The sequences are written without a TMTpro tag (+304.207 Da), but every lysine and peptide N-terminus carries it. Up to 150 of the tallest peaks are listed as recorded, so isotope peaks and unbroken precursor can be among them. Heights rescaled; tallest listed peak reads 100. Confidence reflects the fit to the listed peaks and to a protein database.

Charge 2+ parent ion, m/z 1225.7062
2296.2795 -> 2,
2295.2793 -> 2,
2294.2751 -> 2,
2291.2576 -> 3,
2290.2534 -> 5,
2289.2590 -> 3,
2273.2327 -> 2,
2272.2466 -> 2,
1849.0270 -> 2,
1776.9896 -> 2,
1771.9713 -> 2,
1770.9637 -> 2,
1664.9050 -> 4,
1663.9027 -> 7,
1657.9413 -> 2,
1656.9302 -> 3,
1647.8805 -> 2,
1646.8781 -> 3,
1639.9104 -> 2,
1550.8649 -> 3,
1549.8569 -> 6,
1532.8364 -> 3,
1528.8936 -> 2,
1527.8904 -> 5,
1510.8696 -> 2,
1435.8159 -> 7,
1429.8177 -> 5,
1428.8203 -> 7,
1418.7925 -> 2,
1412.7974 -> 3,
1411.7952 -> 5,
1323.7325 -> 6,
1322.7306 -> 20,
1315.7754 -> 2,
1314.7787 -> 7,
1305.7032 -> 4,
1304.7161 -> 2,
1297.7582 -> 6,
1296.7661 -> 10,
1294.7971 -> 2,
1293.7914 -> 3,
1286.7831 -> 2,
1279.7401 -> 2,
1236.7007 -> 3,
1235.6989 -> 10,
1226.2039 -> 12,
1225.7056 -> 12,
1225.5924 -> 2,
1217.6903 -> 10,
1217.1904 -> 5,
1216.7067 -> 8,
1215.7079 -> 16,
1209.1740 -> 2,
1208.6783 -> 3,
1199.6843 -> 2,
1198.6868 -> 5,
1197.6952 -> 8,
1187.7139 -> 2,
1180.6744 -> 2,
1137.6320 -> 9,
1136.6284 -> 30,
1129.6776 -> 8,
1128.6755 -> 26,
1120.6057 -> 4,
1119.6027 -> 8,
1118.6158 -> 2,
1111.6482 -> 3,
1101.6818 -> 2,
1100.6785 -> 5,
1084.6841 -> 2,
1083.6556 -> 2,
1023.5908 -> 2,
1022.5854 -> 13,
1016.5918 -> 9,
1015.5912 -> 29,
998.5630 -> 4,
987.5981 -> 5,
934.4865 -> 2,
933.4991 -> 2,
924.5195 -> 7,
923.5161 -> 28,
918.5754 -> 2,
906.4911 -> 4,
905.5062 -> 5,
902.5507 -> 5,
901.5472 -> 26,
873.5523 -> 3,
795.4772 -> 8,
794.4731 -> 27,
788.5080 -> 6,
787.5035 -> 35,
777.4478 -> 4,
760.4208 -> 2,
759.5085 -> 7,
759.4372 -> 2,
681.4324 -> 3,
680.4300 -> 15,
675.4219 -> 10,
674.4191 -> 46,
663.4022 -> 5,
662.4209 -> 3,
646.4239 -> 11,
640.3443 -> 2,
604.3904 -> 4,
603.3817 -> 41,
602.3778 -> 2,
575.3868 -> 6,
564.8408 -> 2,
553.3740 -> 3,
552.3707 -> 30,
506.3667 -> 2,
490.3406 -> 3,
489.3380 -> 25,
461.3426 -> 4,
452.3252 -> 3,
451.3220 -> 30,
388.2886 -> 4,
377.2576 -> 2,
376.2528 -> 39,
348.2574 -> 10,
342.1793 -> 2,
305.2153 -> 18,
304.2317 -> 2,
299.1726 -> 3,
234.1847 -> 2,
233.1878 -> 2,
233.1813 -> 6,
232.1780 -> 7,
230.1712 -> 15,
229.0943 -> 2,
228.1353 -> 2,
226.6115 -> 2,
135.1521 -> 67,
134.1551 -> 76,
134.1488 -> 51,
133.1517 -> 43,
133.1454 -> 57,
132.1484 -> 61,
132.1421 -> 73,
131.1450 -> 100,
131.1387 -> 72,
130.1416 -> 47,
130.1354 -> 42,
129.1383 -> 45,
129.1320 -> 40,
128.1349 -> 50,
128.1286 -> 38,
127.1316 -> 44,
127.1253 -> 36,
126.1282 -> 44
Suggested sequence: ALNALNNLSVNVENQTK
Est. probability: 99%
Also possible: n/a
Elemental formula: C93[13C]14H182N26[15N]4O34
Matched intensity: 94%
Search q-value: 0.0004
Source protein: Armadillo repeat-containing protein 10 (Armc10, Q9D0L7)
Residues: 121-137
Taxon: Mus musculus
Neutral mass: 2449.398 Da
Explained peaks: 126.1282 = reporter | 127.1253 = reporter | 127.1316 = reporter | 128.1286 = reporter | 128.1349 = reporter | 129.1320 = reporter | 129.1383 = reporter | 130.1354 = reporter | 130.1416 = reporter | 131.1387 = reporter | 131.1450 = reporter | 132.1421 = reporter | 132.1484 = reporter | 133.1454 = reporter | 133.1517 = reporter | 134.1488 = reporter | 134.1551 = reporter | 135.1521 = reporter | 228.1353 = LN internal | 229.0943 = NN internal | 299.1726 = LNA internal | 305.2153 = cleaved tag | 342.1793 = LNN internal | 348.2574 = a1 | 376.2528 = b1 | 377.2576 = b1 isotope | 451.3220 = y1 | 452.3252 = y1 isotope | 461.3426 = a2 | 489.3380 = b2 | 490.3406 = b2 isotope | 552.3707 = y2 | 553.3740 = y2 isotope | 575.3868 = a3 | 603.3817 = b3 | 604.3904 = b3 isotope | 646.4239 = a4 | 662.4209 = y3-H2O | 663.4022 = y3-NH3 | 674.4191 = b4 | 675.4219 = b4 isotope | 680.4300 = y3 | 681.4324 = y3 isotope | 759.5085 = a5 | 777.4478 = y4-NH3 | 787.5035 = b5 | 788.5080 = b5 isotope | 794.4731 = y4 | 795.4772 = y4 isotope | 873.5523 = a6 | 901.5472 = b6 | 902.5507 = b6 isotope | 905.5062 = y5-H2O | 906.4911 = y5-NH3 | 923.5161 = y5 | 924.5195 = y5 isotope | 987.5981 = a7 | 998.5630 = b7-NH3 | 1015.5912 = b7 | 1016.5918 = b7 isotope | 1022.5854 = y6 | 1023.5908 = y6 isotope | 1100.6785 = a8 | 1101.6818 = a8 isotope | 1111.6482 = b8-NH3 | 1118.6158 = y7-H2O | 1119.6027 = y7-NH3 | 1120.6057 = y7-NH3 isotope | 1128.6755 = b8 | 1129.6776 = b8 isotope | 1136.6284 = y7 | 1137.6320 = y7 isotope | 1187.7139 = a9 | 1197.6952 = b9-H2O | 1215.7079 = b9 | 1216.7067 = b9 isotope | 1217.1904 = p-NH3++ | 1217.6903 = y8-H2O | 1225.7056 = p++ | 1226.2039 = p++ isotope | 1235.6989 = y8 | 1236.7007 = y8 isotope | 1286.7831 = a10 | 1296.7661 = b10-H2O | 1297.7582 = b10-H2O isotope | 1304.7161 = y9-H2O | 1305.7032 = y9-NH3 | 1314.7787 = b10 | 1315.7754 = b10 isotope | 1322.7306 = y9 | 1323.7325 = y9 isotope | 1411.7952 = b11-NH3 | 1412.7974 = b11-NH3 isotope | 1418.7925 = y10-NH3 | 1428.8203 = b11 | 1429.8177 = b11 isotope | 1435.8159 = y10 | 1510.8696 = b12-NH3 | 1527.8904 = b12 | 1528.8936 = b12 isotope | 1532.8364 = y11-NH3 | 1549.8569 = y11 | 1550.8649 = y11 isotope | 1639.9104 = b13-NH3 | 1646.8781 = y12-NH3 | 1647.8805 = y12-NH3 isotope | 1656.9302 = b13 | 1657.9413 = b13 isotope | 1663.9027 = y12 | 1664.9050 = y12 isotope | 1770.9637 = b14 | 1771.9713 = b14 isotope | 1776.9896 = y13

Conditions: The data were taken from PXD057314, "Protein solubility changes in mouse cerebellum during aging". The specimen is from Mus musculus. The study examines how protein solubility in mouse cerebellum changes with age, profiling soluble and insoluble (insolubilome) tissue fractions. Samples were pooled in one 18-plex TMT set, and each run is one basic pH reverse phase fraction of that pooled mix. Sample conditions: run type: fraction series; material: cerebellum; fraction: 20. Enzyme used for proteolysis: trypsin. Acquisition: HCD on Orbitrap Exploris 480.